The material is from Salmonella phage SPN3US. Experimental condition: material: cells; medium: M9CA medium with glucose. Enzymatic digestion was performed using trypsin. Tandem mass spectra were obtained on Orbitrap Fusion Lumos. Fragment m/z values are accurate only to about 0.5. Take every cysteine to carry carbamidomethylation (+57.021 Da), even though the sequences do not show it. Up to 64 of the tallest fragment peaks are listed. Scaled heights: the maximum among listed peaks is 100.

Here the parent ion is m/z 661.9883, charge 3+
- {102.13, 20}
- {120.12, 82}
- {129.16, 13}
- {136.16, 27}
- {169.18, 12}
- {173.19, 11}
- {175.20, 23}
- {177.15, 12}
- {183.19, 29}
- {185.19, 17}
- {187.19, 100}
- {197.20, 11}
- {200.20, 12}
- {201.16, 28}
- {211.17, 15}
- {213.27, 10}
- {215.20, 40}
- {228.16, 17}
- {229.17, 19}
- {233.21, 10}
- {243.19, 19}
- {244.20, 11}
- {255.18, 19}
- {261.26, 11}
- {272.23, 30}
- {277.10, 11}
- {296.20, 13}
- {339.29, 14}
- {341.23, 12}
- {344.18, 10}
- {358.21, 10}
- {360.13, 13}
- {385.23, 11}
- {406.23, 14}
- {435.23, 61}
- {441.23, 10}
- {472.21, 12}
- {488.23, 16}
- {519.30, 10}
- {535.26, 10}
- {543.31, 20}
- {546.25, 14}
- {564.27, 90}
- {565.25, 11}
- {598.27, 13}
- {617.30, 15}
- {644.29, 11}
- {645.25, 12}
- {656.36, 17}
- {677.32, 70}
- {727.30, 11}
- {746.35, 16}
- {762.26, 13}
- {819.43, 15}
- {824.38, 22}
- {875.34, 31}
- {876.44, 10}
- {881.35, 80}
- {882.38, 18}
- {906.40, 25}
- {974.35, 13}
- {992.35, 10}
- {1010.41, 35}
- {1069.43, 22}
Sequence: INLM(ox)EEEVEGFLEYPR, probability 90%
Modifications: oxidation on M4; Elemental formula: C88H134N20O30S; Calculated mass: 1982.9295 Da; Mass error: +6.8 ppm; Share of listed intensity explained: 54%; Source protein: Uncharacterized protein (SPN3US_0185, G5DES8); Location: 28-43; Organism: Salmonella phage; Neutral mass: 1982.943 Da; Residues the ladder does not order: I1-N2
Peak labels: F immonium at 120.12 | Y immonium at 136.16 | y1 at 175.20 | a2 at 200.20 | b2 at 228.16 | y2 at 272.23 | y5++ at 339.29 | b3 at 341.23 | y3 at 435.23 | y7++ at 441.23 | b4 at 488.23 | b9-H2O++ at 543.31 | y4-H2O or y9-H2O++ at 546.25 | y4 at 564.27 | y4 iso1 at 565.25 | b5 at 617.30 | b11-H2O++ at 645.25 | y5 at 677.32 | b6 at 746.35 | y6 at 824.38 | b7 at 875.34 | b7 iso1 at 876.44 | y7 at 881.35 | y7 iso1 at 882.38 | b8 at 974.35 | y8 at 1010.41